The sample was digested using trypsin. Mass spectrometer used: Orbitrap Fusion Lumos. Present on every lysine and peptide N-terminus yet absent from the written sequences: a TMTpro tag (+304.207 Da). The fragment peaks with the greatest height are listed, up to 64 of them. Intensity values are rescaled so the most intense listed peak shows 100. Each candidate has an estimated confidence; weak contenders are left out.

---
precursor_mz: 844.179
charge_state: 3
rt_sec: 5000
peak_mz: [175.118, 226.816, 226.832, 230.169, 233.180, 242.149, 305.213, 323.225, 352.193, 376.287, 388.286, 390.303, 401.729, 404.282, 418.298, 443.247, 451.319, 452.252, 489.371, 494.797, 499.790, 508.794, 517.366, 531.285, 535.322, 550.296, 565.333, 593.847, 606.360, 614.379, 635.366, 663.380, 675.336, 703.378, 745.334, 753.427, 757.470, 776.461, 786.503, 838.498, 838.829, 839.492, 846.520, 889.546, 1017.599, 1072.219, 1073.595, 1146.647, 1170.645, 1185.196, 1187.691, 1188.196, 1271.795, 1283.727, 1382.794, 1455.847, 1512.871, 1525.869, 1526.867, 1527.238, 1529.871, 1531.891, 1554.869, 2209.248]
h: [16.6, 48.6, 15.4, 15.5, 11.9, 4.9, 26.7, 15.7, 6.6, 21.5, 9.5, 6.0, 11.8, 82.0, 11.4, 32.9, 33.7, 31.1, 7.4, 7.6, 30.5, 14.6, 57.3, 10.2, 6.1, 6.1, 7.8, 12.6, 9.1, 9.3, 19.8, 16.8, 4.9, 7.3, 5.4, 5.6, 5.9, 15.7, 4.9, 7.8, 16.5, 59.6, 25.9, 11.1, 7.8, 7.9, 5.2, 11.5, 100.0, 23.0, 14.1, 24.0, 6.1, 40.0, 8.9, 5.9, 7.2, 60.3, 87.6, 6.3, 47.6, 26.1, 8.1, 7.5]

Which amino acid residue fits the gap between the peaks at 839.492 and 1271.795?
A gap of 432.303 fits lysine (K) with a TMTpro tag, residue mass 432.302.

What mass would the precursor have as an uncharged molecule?
First m/z − 1.00728, then × 3: 2529.515 Da.

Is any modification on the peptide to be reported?
No, there is none to report.

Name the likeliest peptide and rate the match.
- GMGLLIGAELKPQYK	0.99

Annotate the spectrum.
305.213 is tag ion | 451.319 is y1 | 550.296 is b3 | 614.379 is y2 | 663.380 is b4 | 757.470 is y7++ | 776.461 is b5 | 838.498 is precursor-NH3+++ | 838.829 is precursor-NH3+++ isotope | 839.492 is y4 | 846.520 is b11++ | 889.546 is b6 | 1017.599 is b8 | 1146.647 is b9 | 1271.795 is y5
Another precursor seems to contribute: VIPATILGIQSDR [z=2] - 175.118 is y1 | 517.366 is b2 | 675.336 is y6 | 786.503 is b5 | 1073.595 is y10 | 1170.645 is y11 | 1283.727 is y12